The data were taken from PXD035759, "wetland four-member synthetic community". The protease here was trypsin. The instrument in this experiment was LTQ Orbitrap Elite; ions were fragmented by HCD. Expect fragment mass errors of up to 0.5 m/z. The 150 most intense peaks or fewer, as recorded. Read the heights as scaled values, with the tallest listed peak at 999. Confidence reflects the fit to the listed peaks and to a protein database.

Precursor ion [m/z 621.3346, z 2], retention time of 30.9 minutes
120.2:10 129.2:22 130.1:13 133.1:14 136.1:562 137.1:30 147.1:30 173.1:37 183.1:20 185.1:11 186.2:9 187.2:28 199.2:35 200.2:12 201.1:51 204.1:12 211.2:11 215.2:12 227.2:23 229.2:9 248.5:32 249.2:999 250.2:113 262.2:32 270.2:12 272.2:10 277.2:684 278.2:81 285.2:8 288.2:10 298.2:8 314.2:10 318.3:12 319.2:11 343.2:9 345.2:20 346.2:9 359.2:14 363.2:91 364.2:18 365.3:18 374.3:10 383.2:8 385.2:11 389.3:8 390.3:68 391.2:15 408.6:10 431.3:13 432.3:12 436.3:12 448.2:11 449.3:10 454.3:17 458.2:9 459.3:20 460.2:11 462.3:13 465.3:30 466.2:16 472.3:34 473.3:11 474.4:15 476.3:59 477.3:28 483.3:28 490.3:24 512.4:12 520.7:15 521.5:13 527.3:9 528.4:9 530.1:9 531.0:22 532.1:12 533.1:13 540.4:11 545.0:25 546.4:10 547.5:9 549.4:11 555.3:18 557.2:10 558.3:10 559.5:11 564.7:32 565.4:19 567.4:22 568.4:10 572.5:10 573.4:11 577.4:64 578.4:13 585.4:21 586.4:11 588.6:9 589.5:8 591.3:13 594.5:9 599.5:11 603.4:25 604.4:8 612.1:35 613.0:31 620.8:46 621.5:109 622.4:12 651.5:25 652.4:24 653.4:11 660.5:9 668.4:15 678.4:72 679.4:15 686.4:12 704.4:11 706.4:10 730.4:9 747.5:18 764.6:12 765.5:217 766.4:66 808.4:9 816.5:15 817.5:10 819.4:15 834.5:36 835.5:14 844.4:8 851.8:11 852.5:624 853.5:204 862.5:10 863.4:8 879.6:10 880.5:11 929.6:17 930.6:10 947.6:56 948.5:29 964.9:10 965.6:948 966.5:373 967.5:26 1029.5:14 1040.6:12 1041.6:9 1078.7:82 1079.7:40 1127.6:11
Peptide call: YLLSSTTLTDK
Match confidence: 0.99
Other possibilities: none
Bonds covered: 10 of 10 | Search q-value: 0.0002 | Order not shown by the fragments: none
Identified fragments:
mz,ion
129.2,y1-18
147.1,y1
249.2,a2
262.2,y2
277.2,b2
363.2,y3
364.2,y3 iso1
390.3,b3
391.2,b3 iso1
476.3,y4
477.3,b4
483.3,y9(2+)
577.4,y5
578.4,y5 iso1
678.4,y6
679.4,y6 iso1
765.5,y7
766.4,b7
834.5,y8-18
835.5,y8-18 iso1
852.5,y8
853.5,y8 iso1
947.6,y9-18
965.6,y9
966.5,y9 iso1
1078.7,y10
1079.7,y10 iso1